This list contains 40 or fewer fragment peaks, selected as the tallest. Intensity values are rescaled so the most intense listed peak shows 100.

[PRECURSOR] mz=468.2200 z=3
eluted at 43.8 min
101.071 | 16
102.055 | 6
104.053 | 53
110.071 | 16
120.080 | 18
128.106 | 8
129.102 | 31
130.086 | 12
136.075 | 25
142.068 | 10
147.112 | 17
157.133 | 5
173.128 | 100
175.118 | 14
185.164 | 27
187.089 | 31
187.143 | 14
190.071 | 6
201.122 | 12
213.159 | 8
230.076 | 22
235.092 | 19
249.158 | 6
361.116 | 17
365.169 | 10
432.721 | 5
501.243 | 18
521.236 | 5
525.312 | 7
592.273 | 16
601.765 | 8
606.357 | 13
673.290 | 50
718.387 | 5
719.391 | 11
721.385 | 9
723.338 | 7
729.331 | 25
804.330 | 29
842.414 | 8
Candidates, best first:
* TVNDMIHAENMK: 99%
Chemical formula: C57H95N17O20S2
Calculated monoisotopic mass: 1401.6381 Da
Share of listed intensity explained: 47%
Backbone bonds with an ion: 6 of 11
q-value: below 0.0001
From protein: Moesin a (MSN, A0A671WQX7)
Neutral mass: 1401.638 Da
Order not fixed by the main ion series: T1-V2, N3-M5, E9-M11
Annotated peaks: 102.055: immonium E; 104.053: immonium M; 110.071: immonium H; 129.102: y1-18; 130.086: y1-17; 147.112: y1; 173.128: a2; 201.122: b2; 361.116: NDM internal; 365.169: y6^2; 521.236: y4; 592.273: y5; 601.765: y10^2; 729.331: y6; 842.414: y7

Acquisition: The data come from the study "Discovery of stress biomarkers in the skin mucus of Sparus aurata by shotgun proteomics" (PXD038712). The sample was obtained from Sparus aurata. Sample conditions: material: skin mucus; treatment: hypoxia. Enzymatic digestion was performed using trypsin. Data acquired on Q Exactive.